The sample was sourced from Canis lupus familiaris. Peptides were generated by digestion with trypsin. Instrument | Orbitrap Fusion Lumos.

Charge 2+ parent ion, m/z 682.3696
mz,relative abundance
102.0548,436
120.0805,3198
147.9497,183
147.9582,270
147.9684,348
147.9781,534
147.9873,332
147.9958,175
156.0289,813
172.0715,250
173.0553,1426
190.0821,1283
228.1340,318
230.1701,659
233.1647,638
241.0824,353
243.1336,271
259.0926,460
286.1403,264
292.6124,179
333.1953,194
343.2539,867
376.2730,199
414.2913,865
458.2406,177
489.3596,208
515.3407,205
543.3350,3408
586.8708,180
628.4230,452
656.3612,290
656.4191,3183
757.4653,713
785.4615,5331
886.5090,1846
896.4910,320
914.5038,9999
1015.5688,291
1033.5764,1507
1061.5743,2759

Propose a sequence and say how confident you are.
[TMT6plex]-LAELEEFING 99%

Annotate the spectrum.
102.05 = imm(E) | 120.08 = imm(F) | 172.07 = y2-H2O | 173.06 = y2-NH3 | 190.08 = y2 | 228.13 = internal-IN | 230.17 = cleaved tag | 241.08 = internal-EE-H2O | 243.13 = internal-EL | 259.09 = internal-EE | 286.14 = y3-NH3 | 343.25 = b1 | 414.29 = b2 | 515.34 = a3 | 543.34 = b3 | 628.42 = a4 | 656.42 = b4 | 757.47 = a5 | 785.46 = b5 | 886.51 = a6 | 896.49 = b6-H2O | 914.50 = b6 | 1033.58 = a7 | 1061.57 = b7